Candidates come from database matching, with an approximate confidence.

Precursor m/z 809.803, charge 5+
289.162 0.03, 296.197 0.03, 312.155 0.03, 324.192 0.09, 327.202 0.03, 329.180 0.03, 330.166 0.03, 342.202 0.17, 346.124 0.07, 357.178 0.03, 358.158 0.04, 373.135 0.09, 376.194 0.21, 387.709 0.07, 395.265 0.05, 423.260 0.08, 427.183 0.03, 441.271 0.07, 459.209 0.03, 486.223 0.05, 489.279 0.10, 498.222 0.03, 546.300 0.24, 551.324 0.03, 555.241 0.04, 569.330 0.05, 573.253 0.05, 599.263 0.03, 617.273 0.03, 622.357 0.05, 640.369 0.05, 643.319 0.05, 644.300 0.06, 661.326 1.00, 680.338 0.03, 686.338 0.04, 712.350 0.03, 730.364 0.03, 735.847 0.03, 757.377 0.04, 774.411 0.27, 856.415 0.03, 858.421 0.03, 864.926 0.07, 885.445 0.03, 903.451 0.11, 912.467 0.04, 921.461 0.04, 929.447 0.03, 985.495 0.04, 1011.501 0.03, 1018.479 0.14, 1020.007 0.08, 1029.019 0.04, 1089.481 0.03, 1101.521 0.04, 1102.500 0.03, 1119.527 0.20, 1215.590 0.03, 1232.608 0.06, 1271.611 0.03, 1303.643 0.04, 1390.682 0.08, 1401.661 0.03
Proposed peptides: {"ELVVQAGNTGTQDKATDLQSIQDEISALTDEIDGISNR": "99%"}
Modified residues: none | Elemental formula: C167H278N48O68 | Monoisotopic mass: 4043.9771 Da | Backbone bonds with an ion: 21 of 37 | Protein match: Flagellin (hag, P02968) | Position in protein: 92-129 | Protein's organism: Bacillus subtilis
Explained peaks:
y2	289.16
y3	376.19
y4	489.28
y5	546.30
y6	661.33
y7	774.41
y7(2+)	387.71
y8	903.45
y9	1018.48
y10	1119.53
y11	1232.61
y12	1303.64
y13	1390.68
b3	342.20
b4	441.27
b5	569.33
b6	640.37
b17(2+)	864.93
b18(2+)	921.46
b19(2+)	985.50
b20(2+)	1029.02
b24(2+)	1271.61
y6-H2O	643.32
y6-NH3	644.30
y7-NH3	757.38
y8-H2O	885.45
y10-H2O	1101.52
y10-NH3	1102.50
y11-NH3	1215.59
y17-H2O(2+)	929.45
b3-H2O	324.19
b4-H2O	423.26
b5-H2O	551.32
b6-H2O	622.36
b17-NH3(2+)	856.42
b20-H2O(2+)	1020.01
int TDL-H2O	312.16
int VVQ	327.20
int LQS	329.18
int TDL	330.17
int TDE	346.12
int DLQ	357.18
int DEI	358.16
int QDE	373.14
int LTDE	459.21
int IQDE	486.22

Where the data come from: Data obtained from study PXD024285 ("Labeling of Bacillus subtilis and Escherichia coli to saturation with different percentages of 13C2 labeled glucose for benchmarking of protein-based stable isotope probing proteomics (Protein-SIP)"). Species listed for the study: Escherichia coli and Bacillus subtilis subsp. subtilis 6051-HGW. Sample conditions: strain: ATCC 6051; material: cells; medium: Bacillus minimal medium with glucose; treatment: glucose-2-13C labeling; dose: 0% 13C2 glucose (natural abundance). Digestion of the proteins employed trypsin. The measurements used Q Exactive Plus as the mass spectrometer and HCD for fragmentation.